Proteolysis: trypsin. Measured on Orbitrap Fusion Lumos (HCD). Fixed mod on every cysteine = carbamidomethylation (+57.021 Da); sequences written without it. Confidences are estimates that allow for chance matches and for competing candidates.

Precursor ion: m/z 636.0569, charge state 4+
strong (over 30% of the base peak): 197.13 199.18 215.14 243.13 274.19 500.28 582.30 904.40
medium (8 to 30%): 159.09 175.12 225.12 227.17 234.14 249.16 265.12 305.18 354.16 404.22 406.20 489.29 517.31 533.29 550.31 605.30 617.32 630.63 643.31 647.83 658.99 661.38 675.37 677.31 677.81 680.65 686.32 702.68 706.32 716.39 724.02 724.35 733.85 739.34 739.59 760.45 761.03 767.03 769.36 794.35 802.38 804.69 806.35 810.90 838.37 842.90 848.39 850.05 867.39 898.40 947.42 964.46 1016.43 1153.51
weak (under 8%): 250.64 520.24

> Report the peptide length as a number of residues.
A total of 22 residues.

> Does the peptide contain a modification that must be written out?
Yes, the peptide carries oxidation on M15.

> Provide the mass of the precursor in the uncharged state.
2540.198 Da, obtained as 4 × (m/z − 1.00728).

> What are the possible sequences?
1. EIELEDKFENMGAQM[+15.9949]VKEVASK (fairly confident)

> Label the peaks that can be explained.
y2 (234.14), y3 (305.18), y5 (533.29), y6 (661.38), y7 (760.45), y11++ (582.30), y12++ (647.83), y14++ (769.36), y15++ (842.90), y17++ (964.46), y17+++ (643.31), y18+++ (686.32), y19+++ (724.02), y20+++ (767.03), b2 (243.13), y11-CH4SO++ (550.31), y15-CH4SO++ (810.90), b2-H2O (225.12), b3-H2O (354.16), a2 (215.14), internal EDKF (520.24), y19+++ isotope (724.35)

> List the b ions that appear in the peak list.
b2.